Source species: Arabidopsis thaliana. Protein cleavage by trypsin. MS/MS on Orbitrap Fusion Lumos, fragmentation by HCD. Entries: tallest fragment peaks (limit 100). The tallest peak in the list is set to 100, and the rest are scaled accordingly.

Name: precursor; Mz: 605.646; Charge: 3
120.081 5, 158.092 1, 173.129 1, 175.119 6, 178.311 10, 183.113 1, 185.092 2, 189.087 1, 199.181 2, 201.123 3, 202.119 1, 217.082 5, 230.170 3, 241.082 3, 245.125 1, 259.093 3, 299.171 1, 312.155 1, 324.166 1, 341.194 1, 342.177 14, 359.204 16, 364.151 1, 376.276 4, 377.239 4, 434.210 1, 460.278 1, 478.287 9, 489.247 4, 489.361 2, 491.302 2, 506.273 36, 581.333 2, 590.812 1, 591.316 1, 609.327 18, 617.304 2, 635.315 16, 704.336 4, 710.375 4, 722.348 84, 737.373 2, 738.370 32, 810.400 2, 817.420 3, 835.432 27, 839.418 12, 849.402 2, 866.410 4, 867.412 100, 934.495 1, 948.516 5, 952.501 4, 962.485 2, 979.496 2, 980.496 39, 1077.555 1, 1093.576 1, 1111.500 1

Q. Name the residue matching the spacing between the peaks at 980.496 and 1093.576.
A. The residue matching the gap of 113.080 is leucine or isoleucine (L/I), residue mass 113.084.

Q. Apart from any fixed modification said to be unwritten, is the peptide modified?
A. Yes, the peptide is modified: a TMT 6/10/11-plex tag on the N-terminus.

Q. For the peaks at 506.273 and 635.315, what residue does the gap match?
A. It works out to 129.042, which fits glutamate (E) (residue mass 129.043).

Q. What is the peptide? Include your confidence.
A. [TMT6plex]-FTMEELISEFPSR
Match probability: 99%

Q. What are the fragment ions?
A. 120.081 (imm(F)); 158.092 (y1-NH3+); 173.129 (int(IS-CO)); 175.119 (y1+); 183.113 (int(IS-H2O)); 185.092 (int(PS)); 189.087 (int(SE-CO)); 201.123 (int(IS)); 217.082 (int(SE)); 230.170 (tag ion); 241.082 (int(EE-H2O)); 245.125 (y2-NH3+); 259.093 (int(EE)); 341.194 (y3-H2O+); 342.177 (y3-NH3+); 359.204 (y3+); 364.151 (int(SEF)); 377.239 (b1+); 460.278 (b2-H2O+); 478.287 (b2+); 489.247 (y4-NH3+); 506.273 (y4+); 581.333 (a3+); 591.316 (b3-H2O+); 609.327 (b3+); 617.304 (y5-H2O+); 635.315 (y5+); 704.336 (y6-H2O+); 710.375 (a4+); 722.348 (y6+); 738.370 (b4+); 817.420 (y7-H2O+); 835.432 (y7+); 839.418 (a5+); 849.402 (b5-H2O+); 867.412 (b5+); 948.516 (y8+); 952.501 (a6+); 962.485 (b6-H2O+); 980.496 (b6+); 1077.555 (y9+); 1093.576 (b7+)

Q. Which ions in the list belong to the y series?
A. y1, y3, y4, y5, y6, y7, y8 and y9.

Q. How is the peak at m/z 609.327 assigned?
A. The peak at m/z 609.327 is assigned to b3+, which represents the first 3 residues (FTM), charge 1+.

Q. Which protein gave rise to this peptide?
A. Nitrate reductase [NADH] 1 (NIA1, P11832), residues 177 to 189 (shared; other genes: 1).

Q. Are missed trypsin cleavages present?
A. No missed sites.